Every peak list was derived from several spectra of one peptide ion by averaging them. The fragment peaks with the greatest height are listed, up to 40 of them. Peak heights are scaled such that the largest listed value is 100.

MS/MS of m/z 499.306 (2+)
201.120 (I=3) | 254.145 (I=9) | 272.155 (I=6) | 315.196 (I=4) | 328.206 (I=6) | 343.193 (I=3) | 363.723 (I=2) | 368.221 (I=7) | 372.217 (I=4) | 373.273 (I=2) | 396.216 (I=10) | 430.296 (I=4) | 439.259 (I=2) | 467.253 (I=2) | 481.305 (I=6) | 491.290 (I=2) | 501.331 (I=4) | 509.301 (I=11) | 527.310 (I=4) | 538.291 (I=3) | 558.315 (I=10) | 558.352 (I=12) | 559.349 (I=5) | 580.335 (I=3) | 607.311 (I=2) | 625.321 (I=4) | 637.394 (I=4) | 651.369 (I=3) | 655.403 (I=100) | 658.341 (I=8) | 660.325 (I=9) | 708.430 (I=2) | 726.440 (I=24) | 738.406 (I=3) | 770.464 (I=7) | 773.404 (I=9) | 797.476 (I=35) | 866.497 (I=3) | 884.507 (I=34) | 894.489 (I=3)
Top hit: LSAAPGAGLLK 99%
Modified residues: none | Share of listed intensity explained: 76% | Backbone bonds with an ion: 9 of 10
Interpreted peaks: [(201.120, "b(2)"), (254.145, "b(3)-18"), (272.155, "b(3)"), (315.196, "a(4)"), (328.206, "y(7)(2+)"), (343.193, "b(4)"), (363.723, "y(8)(2+)"), (373.273, "y(3)"), (396.216, "internal-PGAGL"), (430.296, "y(4)"), (501.331, "y(5)"), (509.301, "internal-PGAGLL"), (558.352, "y(6)"), (559.349, "y(6) isotope"), (607.311, "b(8)-18"), (625.321, "b(8)"), (655.403, "y(7)"), (726.440, "y(8)"), (738.406, "b(9)"), (797.476, "y(9)"), (866.497, "y(10)-18"), (884.507, "y(10)")]

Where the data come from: The sample comes from Zea mays. Spectra were acquired by CID fragmentation.